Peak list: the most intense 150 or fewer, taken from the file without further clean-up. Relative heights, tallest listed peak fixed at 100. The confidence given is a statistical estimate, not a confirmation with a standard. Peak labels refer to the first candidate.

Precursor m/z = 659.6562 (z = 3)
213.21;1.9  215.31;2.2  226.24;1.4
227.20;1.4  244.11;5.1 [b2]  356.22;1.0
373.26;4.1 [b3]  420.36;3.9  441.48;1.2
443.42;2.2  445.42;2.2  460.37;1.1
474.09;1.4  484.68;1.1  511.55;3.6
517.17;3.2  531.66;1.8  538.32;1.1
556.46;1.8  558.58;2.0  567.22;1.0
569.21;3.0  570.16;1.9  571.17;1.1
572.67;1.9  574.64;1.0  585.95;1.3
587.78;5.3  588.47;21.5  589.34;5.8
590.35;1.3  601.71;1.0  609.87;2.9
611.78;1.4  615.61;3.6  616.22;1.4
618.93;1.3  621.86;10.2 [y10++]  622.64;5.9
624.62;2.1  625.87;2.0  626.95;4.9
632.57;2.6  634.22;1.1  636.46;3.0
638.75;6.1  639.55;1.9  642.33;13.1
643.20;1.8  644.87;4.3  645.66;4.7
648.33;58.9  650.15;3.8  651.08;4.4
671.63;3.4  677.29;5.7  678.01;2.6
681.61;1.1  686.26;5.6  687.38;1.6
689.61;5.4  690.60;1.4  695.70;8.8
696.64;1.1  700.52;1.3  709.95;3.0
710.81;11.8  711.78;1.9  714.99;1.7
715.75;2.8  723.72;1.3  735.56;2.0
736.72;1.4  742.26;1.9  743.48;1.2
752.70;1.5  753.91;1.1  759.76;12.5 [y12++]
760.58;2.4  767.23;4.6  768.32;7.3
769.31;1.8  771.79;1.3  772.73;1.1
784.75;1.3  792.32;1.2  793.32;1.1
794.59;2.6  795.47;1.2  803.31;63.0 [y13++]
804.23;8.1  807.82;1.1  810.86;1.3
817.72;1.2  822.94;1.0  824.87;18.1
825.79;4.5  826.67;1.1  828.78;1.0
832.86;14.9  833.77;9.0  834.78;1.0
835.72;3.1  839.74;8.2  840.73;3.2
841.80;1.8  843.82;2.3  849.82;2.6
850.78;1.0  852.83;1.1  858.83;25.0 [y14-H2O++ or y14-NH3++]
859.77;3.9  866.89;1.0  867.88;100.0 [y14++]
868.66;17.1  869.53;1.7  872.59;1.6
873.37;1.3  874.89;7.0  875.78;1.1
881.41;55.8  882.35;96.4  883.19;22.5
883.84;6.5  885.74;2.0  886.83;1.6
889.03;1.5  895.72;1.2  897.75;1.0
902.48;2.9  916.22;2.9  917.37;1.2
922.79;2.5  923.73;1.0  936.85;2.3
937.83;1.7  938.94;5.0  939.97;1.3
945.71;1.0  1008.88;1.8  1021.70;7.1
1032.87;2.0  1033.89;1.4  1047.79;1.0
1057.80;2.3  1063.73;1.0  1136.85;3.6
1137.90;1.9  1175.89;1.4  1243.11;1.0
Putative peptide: DQESM[+15.9949]QPLFNFLQVHK
How sure: 99%
Alternatives: none
Formula: C88H133N23O27S; Explained intensity: 25%; Backbone bonds with an ion: 4 of 15; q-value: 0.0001; Source protein: Sucrose synthase (SUS, D8S781); Location: 177-192; Observed mass: 1975.947 Da

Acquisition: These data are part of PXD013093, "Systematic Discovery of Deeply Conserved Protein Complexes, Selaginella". organism=Selaginella moellendorffii. The enzyme used for digestion was trypsin. The instrument in this experiment was Orbitrap Fusion Lumos. The fragment scans are low resolution (about ±0.5 m/z).